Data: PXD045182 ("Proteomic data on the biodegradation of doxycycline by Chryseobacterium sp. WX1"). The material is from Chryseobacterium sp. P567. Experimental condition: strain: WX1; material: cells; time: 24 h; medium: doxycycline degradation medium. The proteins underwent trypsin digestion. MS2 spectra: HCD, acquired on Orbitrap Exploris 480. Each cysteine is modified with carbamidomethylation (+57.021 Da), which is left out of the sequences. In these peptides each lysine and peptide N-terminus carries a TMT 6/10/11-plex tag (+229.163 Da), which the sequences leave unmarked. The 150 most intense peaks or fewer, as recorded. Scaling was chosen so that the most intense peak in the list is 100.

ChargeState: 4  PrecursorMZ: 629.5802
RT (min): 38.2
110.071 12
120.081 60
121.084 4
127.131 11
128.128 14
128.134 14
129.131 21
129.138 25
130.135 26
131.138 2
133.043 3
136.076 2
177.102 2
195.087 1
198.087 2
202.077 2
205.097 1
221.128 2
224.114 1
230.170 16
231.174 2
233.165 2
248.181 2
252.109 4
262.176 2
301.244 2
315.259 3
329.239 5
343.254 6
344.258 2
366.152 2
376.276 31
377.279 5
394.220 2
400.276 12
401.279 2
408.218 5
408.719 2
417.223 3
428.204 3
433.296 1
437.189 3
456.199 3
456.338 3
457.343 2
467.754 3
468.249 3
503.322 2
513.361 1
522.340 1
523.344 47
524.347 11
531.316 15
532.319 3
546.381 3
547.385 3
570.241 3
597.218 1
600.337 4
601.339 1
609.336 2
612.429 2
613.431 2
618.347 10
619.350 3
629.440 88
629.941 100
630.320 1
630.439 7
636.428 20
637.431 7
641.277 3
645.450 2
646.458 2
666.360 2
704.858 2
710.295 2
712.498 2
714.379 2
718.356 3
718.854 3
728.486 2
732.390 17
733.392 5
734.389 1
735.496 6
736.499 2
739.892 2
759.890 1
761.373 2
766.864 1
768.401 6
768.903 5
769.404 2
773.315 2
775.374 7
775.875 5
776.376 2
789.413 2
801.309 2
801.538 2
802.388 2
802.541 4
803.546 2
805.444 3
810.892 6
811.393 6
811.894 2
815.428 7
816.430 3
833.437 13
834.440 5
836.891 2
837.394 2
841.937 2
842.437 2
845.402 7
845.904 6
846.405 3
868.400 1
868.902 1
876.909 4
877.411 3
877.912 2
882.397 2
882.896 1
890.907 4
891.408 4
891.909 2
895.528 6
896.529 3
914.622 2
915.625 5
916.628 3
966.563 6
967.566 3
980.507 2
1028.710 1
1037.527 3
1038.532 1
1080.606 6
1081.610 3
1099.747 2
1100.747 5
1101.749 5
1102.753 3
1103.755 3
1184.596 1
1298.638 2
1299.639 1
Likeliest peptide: VAMSNTFGFGGHNACVLFK
Chance of being right: 99%
Modifications: only the fixed ones | Formula: C108[13C]8H177N27[15N]2O29S2 | Theoretical neutral mass: 2514.2918 Da | Precursor error: -0.0 ppm | Bond coverage: 17 of 18 | Observed mass: 2514.292 Da | Order not shown by the fragments: none
Identified fragments: 110.071: imm(H), 120.081: imm(F), 121.084: imm(F) M+1, 127.131: tag reporter, 128.128: tag reporter, 128.134: tag reporter, 129.131: tag reporter, 129.138: tag reporter, 130.135: tag reporter, 131.138: tag reporter, 133.043: imm(C(cam)), 177.102: internal FG-28, 195.087: internal GH, 205.097: internal FG, 224.114: internal HN-28, 230.170: tag ion, 231.174: tag ion M+1, 252.109: internal HN, 262.176: y(2)^2+, 301.244: a(1), 329.239: b(1), 366.152: internal GGHN, 376.276: y(1), 377.279: y(1) M+1, 400.276: b(2), 401.279: b(2) M+1, 503.322: a(3), 523.344: y(2), 524.347: y(2) M+1, 531.316: b(3), 532.319: b(3) M+1, 600.337: b(4)-18, 601.339: b(4)-18 M+1, 609.336: y(8)^2+, 618.347: b(4), 619.350: b(4) M+1, 636.428: y(3), 637.431: y(3) M+1, 666.360: y(10)^2+, 714.379: b(5)-18, 718.356: b(12)^2+, 718.854: b(12)^2+ M+1, 732.390: b(5), 733.392: b(5) M+1, 734.389: b(5) M+2, 735.496: y(4), 736.499: y(4) M+1, 739.892: y(11)^2+, 759.890: y(12)-17^2+, 766.864: b(13)-17^2+, 768.401: y(12)^2+, 768.903: y(12)^2+ M+1, 769.404: y(12)^2+ M+2, 775.374: b(13)^2+, 775.875: b(13)^2+ M+1, 776.376: b(13)^2+ M+2, 805.444: a(6), 810.892: b(14)^2+, 811.393: b(14)^2+ M+1, 811.894: b(14)^2+ M+2, 815.428: b(6)-18, 816.430: b(6)-18 M+1, 833.437: b(6), 834.440: b(6) M+1, 841.937: y(13)^2+, 842.437: y(13)^2+ M+1, 882.397: b(15)-17^2+, 882.896: b(15)-17^2+ M+1, 890.907: b(15)^2+, 891.408: b(15)^2+ M+1, 891.909: b(15)^2+ M+2, 895.528: y(5), 896.529: y(5) M+1, 966.563: y(6), 967.566: y(6) M+1, 980.507: b(7), 1037.527: b(8), 1038.532: b(8) M+1, 1080.606: y(7), 1081.610: y(7) M+1, 1184.596: b(9), 1298.638: b(11), 1299.639: b(11) M+1